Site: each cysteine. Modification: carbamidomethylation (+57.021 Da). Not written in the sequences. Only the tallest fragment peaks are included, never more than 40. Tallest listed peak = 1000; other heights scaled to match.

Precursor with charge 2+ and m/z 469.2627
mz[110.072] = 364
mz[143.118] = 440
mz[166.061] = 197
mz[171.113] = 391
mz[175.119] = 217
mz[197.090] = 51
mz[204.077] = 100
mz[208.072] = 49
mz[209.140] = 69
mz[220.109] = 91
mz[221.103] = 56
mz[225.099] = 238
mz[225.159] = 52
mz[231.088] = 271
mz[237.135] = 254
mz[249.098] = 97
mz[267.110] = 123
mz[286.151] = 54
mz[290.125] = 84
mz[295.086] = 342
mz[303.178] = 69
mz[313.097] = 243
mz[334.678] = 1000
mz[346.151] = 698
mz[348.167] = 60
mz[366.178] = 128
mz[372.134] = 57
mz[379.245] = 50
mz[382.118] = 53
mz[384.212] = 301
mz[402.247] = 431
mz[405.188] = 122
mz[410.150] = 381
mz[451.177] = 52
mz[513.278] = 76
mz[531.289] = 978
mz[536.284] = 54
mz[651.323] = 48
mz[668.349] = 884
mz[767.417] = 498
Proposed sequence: AVVHEVQR, probability 99%
Formula: C40H68N14O12 | Monoisotopic mass: 936.5141 Da | Precursor mass error: -3.5 ppm | Intensity explained: 67% | Measured neutral mass: 936.511 Da | Residues the ladder does not order: A1-V2
Ion assignments:
imm. H 110.07
a2 143.12
b2 171.11
y1 175.12
int. VH-CO 209.14
int. VH 237.14
int. HE-H2O 249.10
int. HE 267.11
y2-NH3 286.15
y2 303.18
y5++ 334.68
int. VHE-H2O 348.17
int. VHE 366.18
y6++ 384.21
y3 402.25
y4-H2O 513.28
y4 531.29
b5 536.28
y5-NH3 651.32
y5 668.35
y6 767.42

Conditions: The sample derives from Homo sapiens. The fragments were produced by HCD.